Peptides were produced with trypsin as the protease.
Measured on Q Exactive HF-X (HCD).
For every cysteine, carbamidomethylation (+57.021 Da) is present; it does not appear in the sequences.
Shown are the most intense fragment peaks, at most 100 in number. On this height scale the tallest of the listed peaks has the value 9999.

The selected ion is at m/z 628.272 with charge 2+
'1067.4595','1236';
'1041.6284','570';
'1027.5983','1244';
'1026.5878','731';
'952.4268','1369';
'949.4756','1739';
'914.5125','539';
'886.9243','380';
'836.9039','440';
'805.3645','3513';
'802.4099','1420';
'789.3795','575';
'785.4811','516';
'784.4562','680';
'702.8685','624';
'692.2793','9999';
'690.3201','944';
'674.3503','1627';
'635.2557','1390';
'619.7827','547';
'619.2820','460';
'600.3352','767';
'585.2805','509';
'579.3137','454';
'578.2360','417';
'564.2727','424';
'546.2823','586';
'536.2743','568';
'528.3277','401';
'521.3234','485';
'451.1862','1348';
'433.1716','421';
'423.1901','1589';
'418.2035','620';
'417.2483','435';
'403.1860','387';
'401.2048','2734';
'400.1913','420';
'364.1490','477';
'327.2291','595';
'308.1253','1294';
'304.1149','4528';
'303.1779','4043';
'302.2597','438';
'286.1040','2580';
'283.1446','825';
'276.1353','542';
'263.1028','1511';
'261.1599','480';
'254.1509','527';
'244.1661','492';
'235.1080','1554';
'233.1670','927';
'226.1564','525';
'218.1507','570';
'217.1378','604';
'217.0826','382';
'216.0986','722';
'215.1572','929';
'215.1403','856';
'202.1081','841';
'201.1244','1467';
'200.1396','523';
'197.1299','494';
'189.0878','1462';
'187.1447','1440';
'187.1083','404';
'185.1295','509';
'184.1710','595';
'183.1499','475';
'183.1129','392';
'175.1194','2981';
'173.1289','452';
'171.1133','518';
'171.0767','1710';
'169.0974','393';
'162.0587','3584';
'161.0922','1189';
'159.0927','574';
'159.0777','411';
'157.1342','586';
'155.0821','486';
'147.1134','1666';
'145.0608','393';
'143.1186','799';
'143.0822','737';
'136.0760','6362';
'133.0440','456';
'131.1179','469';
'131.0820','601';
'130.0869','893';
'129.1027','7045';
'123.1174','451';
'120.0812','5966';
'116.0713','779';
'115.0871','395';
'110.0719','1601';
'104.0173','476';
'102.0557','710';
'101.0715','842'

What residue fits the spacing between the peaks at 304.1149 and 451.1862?
With a residue mass of 147.0684, phenylalanine (F) matches the gap of 147.0713.

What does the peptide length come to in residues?
The peptide is 12 residues long.

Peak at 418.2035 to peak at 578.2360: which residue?
Gap of 160.0325 observed, consistent with residue mass 160.0306 for cysteine (C) with carbamidomethylation.

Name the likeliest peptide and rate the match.
1. STDFLGGCN(deam)GAR - 99%

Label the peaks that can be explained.
y1 175.1194 | y3 303.1779 | y4 418.2035 | y5 578.2360 | y6 635.2557 | y7 692.2793 | y8 805.3645 | y8++ 403.1860 | y9 952.4268 | y10 1067.4595 | b2 189.0878 | b3 304.1149 | b4 451.1862 | b5 564.2727 | b2-H2O 171.0767 | b3-H2O 286.1040 | b4-H2O 433.1716 | a2 161.0922 | a4 423.1901 | a5 536.2743 | int(TDF) 364.1490 | imm F 120.0812 | imm C(cam) 133.0440

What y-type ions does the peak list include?
y1, y3, y4, y5, y6, y7, y8, y9 and y10.